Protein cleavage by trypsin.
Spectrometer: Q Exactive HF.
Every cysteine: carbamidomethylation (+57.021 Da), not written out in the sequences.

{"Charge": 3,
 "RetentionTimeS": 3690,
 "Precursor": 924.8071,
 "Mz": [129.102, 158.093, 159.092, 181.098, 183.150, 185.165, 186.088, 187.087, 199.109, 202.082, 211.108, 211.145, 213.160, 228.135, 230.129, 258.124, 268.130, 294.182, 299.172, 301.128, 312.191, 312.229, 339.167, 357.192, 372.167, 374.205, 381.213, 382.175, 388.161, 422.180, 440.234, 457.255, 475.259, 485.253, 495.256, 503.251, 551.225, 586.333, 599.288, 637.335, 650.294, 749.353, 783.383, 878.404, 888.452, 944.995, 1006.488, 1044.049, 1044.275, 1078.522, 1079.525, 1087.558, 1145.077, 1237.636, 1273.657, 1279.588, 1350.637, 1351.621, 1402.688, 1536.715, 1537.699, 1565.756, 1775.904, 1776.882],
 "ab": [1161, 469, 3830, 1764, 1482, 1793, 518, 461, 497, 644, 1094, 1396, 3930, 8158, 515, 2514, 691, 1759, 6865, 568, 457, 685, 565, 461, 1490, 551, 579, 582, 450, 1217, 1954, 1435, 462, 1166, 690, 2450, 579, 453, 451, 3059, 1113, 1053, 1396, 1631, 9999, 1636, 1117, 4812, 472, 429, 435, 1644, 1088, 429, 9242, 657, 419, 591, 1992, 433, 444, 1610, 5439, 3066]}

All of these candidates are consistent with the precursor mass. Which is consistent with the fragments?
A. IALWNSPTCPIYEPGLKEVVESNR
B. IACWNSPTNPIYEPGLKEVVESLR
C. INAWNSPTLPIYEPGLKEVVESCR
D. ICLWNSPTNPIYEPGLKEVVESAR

C = INAWNSPTLPIYEPGLKEVVESCR. The b and y ions that match come to 1 for A, 0 for B, 21 for C and 0 for D.

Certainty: 99%
Identified fragments:
  158.09 y1-17
  159.09 imm(W)
  181.10 internal PT-18
  183.15 internal LP-28
  186.09 internal NA
  199.11 internal PT
  202.08 internal NS
  211.11 b2-17
  211.15 internal LP
  228.14 b2
  230.13 internal AW-28
  258.12 internal AW
  294.18 internal PTL-18
  299.17 b3
  301.13 internal WN
  312.19 internal PTL
  372.17 internal NAW
  374.21 internal PIY
  388.16 internal WNS
  422.18 y3
  457.26 a4
  485.25 b4
  503.25 internal PIYE
  551.23 y4
  599.29 b5
  637.34 y11^2+
  650.29 y5
  749.35 y6
  783.38 b7
  878.40 y7
  888.45 y15^2+
  945.00 y16^2+
  1006.49 y8
  1044.05 y18^2+
  1087.56 y19^2+
  1237.64 y21^2+
  1273.66 y11
  1402.69 y12
  1565.76 y13
  1775.90 y15